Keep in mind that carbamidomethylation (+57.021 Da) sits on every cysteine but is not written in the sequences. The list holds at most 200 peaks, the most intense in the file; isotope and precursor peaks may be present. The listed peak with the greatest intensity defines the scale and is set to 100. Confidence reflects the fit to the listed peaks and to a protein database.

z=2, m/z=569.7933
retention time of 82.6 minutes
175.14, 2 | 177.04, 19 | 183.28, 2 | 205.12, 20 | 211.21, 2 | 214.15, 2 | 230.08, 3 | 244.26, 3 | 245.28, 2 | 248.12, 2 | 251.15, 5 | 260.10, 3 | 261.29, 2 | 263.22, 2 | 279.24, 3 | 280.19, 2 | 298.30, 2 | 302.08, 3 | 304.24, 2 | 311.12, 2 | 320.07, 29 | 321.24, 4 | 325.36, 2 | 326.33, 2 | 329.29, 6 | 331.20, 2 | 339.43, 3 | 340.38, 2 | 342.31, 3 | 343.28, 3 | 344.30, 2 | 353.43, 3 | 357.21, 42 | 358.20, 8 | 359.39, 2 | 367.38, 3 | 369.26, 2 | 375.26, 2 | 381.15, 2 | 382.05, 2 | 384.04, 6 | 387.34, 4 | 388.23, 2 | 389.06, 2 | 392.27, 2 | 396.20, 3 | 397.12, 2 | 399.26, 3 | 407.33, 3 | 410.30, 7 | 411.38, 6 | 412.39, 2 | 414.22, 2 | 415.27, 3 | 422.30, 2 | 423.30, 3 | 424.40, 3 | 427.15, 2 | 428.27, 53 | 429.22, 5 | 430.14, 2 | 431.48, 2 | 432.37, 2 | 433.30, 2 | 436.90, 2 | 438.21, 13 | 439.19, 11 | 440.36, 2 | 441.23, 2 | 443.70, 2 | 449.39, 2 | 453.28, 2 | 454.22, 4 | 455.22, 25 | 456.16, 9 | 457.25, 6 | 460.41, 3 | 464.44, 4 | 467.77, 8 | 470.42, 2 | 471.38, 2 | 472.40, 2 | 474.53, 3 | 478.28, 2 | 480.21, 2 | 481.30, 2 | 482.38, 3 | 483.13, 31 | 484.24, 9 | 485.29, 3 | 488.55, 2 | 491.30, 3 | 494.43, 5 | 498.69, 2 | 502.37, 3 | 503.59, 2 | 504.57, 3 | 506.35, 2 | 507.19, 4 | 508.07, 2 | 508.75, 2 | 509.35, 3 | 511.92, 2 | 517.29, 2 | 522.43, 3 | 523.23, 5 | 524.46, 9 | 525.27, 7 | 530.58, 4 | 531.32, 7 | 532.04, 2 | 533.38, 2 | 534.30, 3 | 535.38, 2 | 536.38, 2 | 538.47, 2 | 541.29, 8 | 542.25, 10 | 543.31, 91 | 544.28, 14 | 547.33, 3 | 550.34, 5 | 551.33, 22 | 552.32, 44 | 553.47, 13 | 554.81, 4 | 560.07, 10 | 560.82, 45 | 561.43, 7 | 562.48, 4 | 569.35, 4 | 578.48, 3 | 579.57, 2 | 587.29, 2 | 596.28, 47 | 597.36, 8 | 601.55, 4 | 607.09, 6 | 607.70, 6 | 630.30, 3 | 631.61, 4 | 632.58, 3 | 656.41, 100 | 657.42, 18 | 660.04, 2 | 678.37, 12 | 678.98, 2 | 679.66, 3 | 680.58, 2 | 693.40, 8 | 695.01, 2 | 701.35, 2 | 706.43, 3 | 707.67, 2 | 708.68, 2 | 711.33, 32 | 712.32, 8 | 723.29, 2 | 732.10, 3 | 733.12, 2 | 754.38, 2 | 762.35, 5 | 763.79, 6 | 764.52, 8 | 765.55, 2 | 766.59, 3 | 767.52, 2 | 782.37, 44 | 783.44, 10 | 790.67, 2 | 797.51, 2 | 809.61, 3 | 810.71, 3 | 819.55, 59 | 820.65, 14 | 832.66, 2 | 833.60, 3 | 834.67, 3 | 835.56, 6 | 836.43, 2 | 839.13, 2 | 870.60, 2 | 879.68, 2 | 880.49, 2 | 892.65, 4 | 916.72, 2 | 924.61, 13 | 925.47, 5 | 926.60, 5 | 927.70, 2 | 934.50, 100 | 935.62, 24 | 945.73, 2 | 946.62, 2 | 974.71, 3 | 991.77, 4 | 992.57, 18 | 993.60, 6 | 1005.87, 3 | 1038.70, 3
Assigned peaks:
177.04	a2
205.12	b2
302.08	b3-H2O
320.07	b3
357.21	y3
358.20	y3 iso1
428.27	y4
429.22	y4 iso1
455.22	a4
467.77	y8 2+
483.13	b4
484.24	b4 iso1
541.29	y9 2+
543.31	y5
544.28	y5 iso1
560.82	precursor-H2O 2+
596.28	b5
597.36	b5 iso1
656.41	y6
657.42	y6 iso1
711.33	b6
712.32	b6 iso1
782.37	b7
783.44	b7 iso1
819.55	y7
820.65	y7 iso1
934.50	y8
935.62	y8 iso1
992.57	b9
993.60	b9 iso1
Candidates: {"GFDYLDAPIK": "99%"}
PTMs: none
Calculated mass: 1137.5706 Da
Precursor mass error: +1.2 ppm
Cleavages seen: 8 of 9
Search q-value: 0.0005
Measured neutral mass: 1137.572 Da

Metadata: The sample derives from Thermaerobacillus caldiproteolyticus. Recorded for this sample: strain: 1A02591; material: culture supernatant (secretome); medium: casein medium (0.3% casein, 0.2% yeast extract, artificial seawater, pH 7.5); time: 12 h growth at 55°C; extract: TCA/acetone precipitated proteins, trypsin digest; genome: JAEILW000000000. Digestion of the proteins employed trypsin. Instrument = LTQ Orbitrap Elite; fragmentation = CID. Fragment tolerance: 0.5 m/z.